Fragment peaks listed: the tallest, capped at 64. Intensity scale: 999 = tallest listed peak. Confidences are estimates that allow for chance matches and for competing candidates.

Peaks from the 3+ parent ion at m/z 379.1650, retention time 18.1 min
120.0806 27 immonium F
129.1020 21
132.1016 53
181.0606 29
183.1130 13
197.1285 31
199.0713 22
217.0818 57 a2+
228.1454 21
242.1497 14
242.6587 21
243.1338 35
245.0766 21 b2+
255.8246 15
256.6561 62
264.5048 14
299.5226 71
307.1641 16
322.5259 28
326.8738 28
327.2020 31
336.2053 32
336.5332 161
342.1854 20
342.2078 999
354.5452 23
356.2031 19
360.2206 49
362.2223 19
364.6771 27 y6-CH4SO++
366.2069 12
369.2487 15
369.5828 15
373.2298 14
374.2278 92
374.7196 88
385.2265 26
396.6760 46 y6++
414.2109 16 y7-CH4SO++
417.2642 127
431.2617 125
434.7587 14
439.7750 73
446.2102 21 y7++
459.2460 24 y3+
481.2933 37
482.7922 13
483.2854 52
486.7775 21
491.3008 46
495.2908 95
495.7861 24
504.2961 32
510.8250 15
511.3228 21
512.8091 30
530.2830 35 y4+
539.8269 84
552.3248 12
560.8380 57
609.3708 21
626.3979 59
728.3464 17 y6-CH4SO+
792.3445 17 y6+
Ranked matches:
  DEVDM(ox)AHRF: very likely
Chemical formula: C47H70N14O17S
Monoisotopic mass: 1134.4764 Da
Precursor mass error: -2.8 ppm
Bond coverage: 4 of 8
Source protein: ADP-ribosylhydrolase ARH3 (ADPRS, Q9NX46)
Organism: Homo sapiens
Precursor neutral mass: 1134.473 Da
Order taken from the database: D1-E2, D4-M5, H7-F9

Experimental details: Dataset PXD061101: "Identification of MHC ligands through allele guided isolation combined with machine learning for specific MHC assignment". Derived from Homo sapiens. Recorded for this sample: strain: LP-1; material: cell line MHC class I immunopeptides; extract: sequential acetonitrile elution (mix). Digestion protocol: none (no protease). Acquired on Q Exactive with HCD.